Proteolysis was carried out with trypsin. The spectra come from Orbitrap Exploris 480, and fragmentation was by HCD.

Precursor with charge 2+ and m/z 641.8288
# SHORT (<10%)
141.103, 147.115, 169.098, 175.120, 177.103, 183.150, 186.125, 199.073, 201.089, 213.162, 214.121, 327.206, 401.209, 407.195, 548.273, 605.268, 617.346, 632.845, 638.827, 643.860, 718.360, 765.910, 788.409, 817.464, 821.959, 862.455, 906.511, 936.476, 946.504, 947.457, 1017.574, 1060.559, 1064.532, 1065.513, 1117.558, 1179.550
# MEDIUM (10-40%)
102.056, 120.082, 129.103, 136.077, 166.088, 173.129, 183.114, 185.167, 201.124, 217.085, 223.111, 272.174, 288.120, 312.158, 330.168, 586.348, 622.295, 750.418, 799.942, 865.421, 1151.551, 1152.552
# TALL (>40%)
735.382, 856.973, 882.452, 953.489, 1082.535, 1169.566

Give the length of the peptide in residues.
Its length is 11 residues.

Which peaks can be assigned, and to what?
102.056 (Imm-E) | 120.082 (Imm-F) | 166.088 (y1) | 173.129 (a2) | 183.114 (b2-H2O) | 199.073 (int SE-H2O) | 201.089 (int EA) | 201.124 (b2) | 217.085 (int SE) | 223.111 (y2) | 288.120 (int SEA) | 312.158 (b3-H2O) | 330.168 (b3) | 401.209 (b4) | 548.273 (b5) | 605.268 (y5-NH3) | 622.295 (y5) | 718.360 (y6-NH3) | 735.382 (y6) | 817.464 (b7) | 865.421 (y7-NH3) | 882.452 (y7) | 946.504 (b8) | 953.489 (y8) | 1060.559 (b9) | 1064.532 (y9-H2O) | 1065.513 (y9-NH3) | 1082.535 (y9) | 1117.558 (b10) | 1151.551 (y10-H2O) | 1152.552 (y10-NH3) | 1169.566 (y10)

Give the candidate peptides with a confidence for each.
ISEAFLRENGF
Estimated confidence: secure

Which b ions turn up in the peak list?
b2, b3, b4, b5, b7, b8, b9 and b10.

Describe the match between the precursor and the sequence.
Computed m/z 641.8250, giving +6.0 ppm error.

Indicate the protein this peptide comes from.
Riboflavin synthase (C3Y92_18085, A0A4P6HP47, Solidesulfovibrio carbinolicus), residues 207 to 217.

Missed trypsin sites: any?
missed=1; after R7.